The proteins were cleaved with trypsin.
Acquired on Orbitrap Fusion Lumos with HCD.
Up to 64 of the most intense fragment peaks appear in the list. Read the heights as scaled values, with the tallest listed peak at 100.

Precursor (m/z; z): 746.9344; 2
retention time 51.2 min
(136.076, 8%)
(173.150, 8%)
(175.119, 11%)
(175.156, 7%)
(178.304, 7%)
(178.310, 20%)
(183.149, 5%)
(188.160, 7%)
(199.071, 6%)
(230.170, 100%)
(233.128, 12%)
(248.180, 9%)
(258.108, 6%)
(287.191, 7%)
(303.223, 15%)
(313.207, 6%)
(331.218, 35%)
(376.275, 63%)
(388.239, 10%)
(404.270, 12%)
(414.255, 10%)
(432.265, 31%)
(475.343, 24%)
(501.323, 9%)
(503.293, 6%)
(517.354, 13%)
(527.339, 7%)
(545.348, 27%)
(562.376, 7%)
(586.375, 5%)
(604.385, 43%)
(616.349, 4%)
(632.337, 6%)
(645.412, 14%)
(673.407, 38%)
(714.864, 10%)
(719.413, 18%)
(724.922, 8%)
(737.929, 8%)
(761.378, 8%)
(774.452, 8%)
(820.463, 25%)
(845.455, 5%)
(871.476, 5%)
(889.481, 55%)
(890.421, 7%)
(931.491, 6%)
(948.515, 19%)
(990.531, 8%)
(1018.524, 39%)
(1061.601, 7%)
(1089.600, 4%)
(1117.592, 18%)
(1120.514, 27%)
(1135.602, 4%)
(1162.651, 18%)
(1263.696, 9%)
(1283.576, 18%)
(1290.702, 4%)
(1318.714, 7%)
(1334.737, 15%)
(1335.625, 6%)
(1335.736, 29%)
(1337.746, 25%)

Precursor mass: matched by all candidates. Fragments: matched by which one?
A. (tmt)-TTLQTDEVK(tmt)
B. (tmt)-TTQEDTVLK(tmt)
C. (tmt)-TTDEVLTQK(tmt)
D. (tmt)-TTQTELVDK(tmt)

(tmt)-TTLQTDEVK(tmt), listed as A. Match counts for b and y ions: 16 for A, 6 for B, 6 for C and 6 for D.

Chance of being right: 0.99
Fragment assignments:
376.28 → y1
475.34 → y2
604.39 → y3
719.41 → y4
820.46 → y5
948.52 → y6
1061.60 → y7
1162.65 → y8
331.22 → b1
432.27 → b2
545.35 → b3
673.41 → b4
774.45 → b5
889.48 → b6
1018.52 → b7
1117.59 → b8
586.38 → y3-H2O
931.49 → y6-NH3
414.26 → b2-H2O
527.34 → b3-H2O
871.48 → b6-H2O
303.22 → a1
404.27 → a2
517.35 → a3
645.41 → a4
990.53 → a7
1089.60 → a8
737.93 → parent-H2O^2
230.17 → tag ion